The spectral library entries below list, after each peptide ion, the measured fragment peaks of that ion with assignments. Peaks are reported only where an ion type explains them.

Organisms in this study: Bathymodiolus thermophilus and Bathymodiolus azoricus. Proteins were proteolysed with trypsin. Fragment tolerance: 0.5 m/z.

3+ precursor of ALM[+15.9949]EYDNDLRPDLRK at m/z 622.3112
332.2 32 b3
416.4 122 y3
417.4 34 y3 M+1
449.5 179 y7 2+
461.2 32 b4
561.2 999 y13 3+
563.6 92 y9 2+
598.8 134 y14 3+
703.1 296 y11 2+
767.6 514 y12 2+
841.1 727 y13 2+
968.5 40 b8
Assignment confidence: 0.98

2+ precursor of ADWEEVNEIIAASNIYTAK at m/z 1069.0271
482.3 124 y4
595.3 55 y5
709.4 252 y6
710.6 50 y6 M+1
730.4 98 b6
796.4 753 y7
797.4 316 y7 M+1
867.5 621 y8
868.5 206 y8 M+1
938.6 999 y9
939.5 614 y9 M+1
956.5 71 b8-NH3
1033.6 90 y10-H2O or y18 2+
1051.6 841 y10
1052.6 578 y10 M+1
1086.5 233 b9
1087.5 113 b9 M+1
1164.7 210 y11
1165.7 168 y11 M+1
1171.7 67 a10
1181.5 70 b10-H2O
1182.6 188 b10-NH3
1183.6 124 b10-NH3 M+1
1199.6 522 b10
1200.6 350 b10 M+1
1270.7 291 b11
1271.6 183 b11 M+1
1293.8 139 y12
1294.7 87 y12 M+1
1323.6 52 b12-H2O
1324.6 85 b12-NH3
1341.6 481 b12
1342.7 256 b12 M+1
1407.8 269 y13
1408.8 122 y13 M+1
1428.6 210 b13
1429.7 93 b13 M+1
1635.9 53 y15
1636.9 57 y15 M+1
1655.8 187 b15
1818.9 156 b16
1819.9 216 b16 M+1
1990.9 53 b18
1991.9 78 b18 M+1
Assignment confidence: 0.99